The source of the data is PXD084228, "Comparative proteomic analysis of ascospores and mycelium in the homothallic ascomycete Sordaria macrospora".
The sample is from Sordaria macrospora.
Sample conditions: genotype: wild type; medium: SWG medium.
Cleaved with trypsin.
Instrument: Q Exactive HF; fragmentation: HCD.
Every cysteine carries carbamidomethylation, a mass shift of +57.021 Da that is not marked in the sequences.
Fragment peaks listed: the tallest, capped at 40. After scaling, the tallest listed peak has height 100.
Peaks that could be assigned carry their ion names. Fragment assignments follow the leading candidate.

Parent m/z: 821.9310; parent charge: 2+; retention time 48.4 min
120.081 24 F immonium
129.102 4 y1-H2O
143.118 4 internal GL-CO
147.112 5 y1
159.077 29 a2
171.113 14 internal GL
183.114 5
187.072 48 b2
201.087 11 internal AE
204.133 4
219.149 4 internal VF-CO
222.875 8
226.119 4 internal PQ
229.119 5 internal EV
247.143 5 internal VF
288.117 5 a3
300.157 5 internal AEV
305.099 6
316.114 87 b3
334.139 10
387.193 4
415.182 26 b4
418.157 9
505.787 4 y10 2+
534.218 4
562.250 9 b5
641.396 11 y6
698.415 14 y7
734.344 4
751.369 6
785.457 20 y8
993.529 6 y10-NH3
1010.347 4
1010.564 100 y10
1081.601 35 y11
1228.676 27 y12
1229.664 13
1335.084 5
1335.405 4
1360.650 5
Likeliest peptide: DAEVFAPQSGPNGLIK
Chance of being right: 0.99
Mods: none | Chemical formula: C73H115N19O24 | Share of listed intensity explained: 85% | Bonds covered: 9 of 15 | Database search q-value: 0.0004 | From protein: Uricase (SMACR_02127, A0A8S8ZWE1) | Observed mass: 1641.847 Da